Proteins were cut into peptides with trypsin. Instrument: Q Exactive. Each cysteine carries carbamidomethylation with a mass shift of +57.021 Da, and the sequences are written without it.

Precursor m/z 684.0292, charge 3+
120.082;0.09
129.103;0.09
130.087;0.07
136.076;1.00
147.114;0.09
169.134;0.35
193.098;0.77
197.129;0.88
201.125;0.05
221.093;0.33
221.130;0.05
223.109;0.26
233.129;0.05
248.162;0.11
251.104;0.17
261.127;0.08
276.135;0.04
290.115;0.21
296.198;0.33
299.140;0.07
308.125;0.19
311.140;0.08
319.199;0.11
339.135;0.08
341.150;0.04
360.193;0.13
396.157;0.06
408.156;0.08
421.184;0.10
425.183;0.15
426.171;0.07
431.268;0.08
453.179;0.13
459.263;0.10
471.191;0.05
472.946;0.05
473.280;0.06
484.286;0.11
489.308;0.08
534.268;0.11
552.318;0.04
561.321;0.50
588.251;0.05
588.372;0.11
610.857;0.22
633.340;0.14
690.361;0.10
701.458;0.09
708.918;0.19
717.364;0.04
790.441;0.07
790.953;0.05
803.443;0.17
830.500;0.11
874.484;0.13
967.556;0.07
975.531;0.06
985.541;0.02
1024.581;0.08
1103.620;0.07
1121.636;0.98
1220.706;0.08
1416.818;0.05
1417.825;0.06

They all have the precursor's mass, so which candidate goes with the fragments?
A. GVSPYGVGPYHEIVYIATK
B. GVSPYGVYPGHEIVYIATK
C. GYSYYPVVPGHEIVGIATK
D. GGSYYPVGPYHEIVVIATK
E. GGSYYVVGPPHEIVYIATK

The answer is C. The b and y ions that match come to 4 for A, 3 for B, 20 for C, 3 for D and 3 for E.

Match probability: 99%
What each peak is: 147.114 -> y1, 248.162 -> y2, 319.199 -> y3, 489.308 -> y5, 588.372 -> y6, 701.458 -> y7, 830.500 -> y8, 967.556 -> y9, 484.286 -> y9²⁺, 1024.581 -> y10, 1121.636 -> y11, 561.321 -> y11²⁺, 1220.706 -> y12, 610.857 -> y12²⁺, 1416.818 -> y14, 708.918 -> y14²⁺, 790.441 -> y15²⁺, 221.093 -> b2, 308.125 -> b3, 471.191 -> b4, 129.103 -> y1-H2O, 130.087 -> y1-NH3, 1103.620 -> y11-H2O, 552.318 -> y11-H2O²⁺, 290.115 -> b3-H2O, 453.179 -> b4-H2O, 193.098 -> a2, 169.134 -> internal-PV-CO, 197.129 -> internal-PV, 223.109 -> internal-YS-CO, 233.129 -> internal-YP-CO, 251.104 -> internal-YS, 261.127 -> internal-YP, 296.198 -> internal-PVV, 360.193 -> internal-YPV, 421.184 -> internal-PGHE, 459.263 -> internal-YPVV, 534.268 -> internal-PGHEI, 633.340 -> internal-PGHEIV, 136.076 -> immonium Y, 1417.825 -> y14 isotope